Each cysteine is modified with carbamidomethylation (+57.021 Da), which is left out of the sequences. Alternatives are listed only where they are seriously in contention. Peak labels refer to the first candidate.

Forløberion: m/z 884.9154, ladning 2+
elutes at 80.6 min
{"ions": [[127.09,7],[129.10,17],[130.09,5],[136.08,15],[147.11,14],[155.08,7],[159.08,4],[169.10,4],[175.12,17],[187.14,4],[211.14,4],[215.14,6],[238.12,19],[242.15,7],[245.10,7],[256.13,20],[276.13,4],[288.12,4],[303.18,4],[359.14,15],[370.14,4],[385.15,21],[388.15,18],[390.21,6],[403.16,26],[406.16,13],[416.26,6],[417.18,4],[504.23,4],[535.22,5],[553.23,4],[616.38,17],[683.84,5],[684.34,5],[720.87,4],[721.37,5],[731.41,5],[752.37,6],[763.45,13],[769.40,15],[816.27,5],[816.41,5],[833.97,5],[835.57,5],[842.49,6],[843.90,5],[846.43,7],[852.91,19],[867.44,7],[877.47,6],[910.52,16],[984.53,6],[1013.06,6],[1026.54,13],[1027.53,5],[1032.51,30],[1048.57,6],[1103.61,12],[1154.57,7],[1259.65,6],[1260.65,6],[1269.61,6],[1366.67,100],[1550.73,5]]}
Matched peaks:
* 127.09 = a2
* 155.08 = b2
* 175.12 = y1
* 238.12 = b3-18
* 242.15 = int IQ
* 245.10 = int M[+15.9949]P
* 256.13 = b3
* 303.18 = y2
* 385.15 = b4-18
* 403.16 = b4
* 416.26 = y3
* 616.38 = y5
* 683.84 = y11^2+
* 684.34 = y11^2+ isotope
* 763.45 = y6
* 852.91 = prec-64^2+
* 910.52 = y7
* 1269.61 = y10
* 1366.67 = y11
Interpretation: GPTM[+15.9949]PDEDFFSLIQR
How sure: almost certain
Modified residues: oxidation on M4; Formula: C78H117N19O26S; Bonds covered: 10 of 14; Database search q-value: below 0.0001

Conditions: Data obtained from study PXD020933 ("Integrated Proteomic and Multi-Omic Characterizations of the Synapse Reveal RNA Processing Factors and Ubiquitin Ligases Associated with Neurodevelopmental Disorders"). Species listed for the study: Homo sapiens and Mus musculus. The sample: strain: hiPSC-derived induced neurons; material: induced neurons; time: 3 weeks; extract: postsynaptic density fraction. Digestion protease: trypsin. Mass spectrometer Q Exactive, fragmentation HCD.